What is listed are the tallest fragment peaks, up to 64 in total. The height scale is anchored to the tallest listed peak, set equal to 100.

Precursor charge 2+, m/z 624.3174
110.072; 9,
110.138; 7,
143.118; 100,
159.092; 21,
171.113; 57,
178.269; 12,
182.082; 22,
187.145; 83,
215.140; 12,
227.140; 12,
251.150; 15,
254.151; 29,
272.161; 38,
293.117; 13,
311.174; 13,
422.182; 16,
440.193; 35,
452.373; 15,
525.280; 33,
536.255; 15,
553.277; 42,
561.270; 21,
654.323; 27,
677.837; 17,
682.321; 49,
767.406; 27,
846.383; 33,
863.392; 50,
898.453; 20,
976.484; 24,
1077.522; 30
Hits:
  GITINTSHIEY (0.99)
Chemical formula: C55H86N14O19
Backbone bonds with an ion: 5 of 10
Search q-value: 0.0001
Protein match: Elongation factor Tu (tuf, P64028)
Protein positions: 60-70
Protein's organism: Staphylococcus aureus
Specificity: one end was not made by the enzyme
Order taken from the database: G1-I2, N5-S7, H8-E10
Peak annotations:
* 110.072 = Imm-H
* 143.118 = a2
* 171.113 = b2
* 182.082 = y1
* 187.145 = internal IT-28
* 215.140 = internal IT
* 251.150 = internal HI
* 254.151 = b3-18
* 272.161 = b3
* 293.117 = y2-18
* 440.193 = internal NTSH
* 561.270 = y4
* 863.392 = y7
* 976.484 = y8
* 1077.522 = y9

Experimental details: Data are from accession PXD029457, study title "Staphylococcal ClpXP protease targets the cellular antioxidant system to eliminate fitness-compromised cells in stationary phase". Sample organism: Staphylococcus aureus. Protein digestion was performed with trypsin. Spectrometer: Orbitrap Fusion Lumos.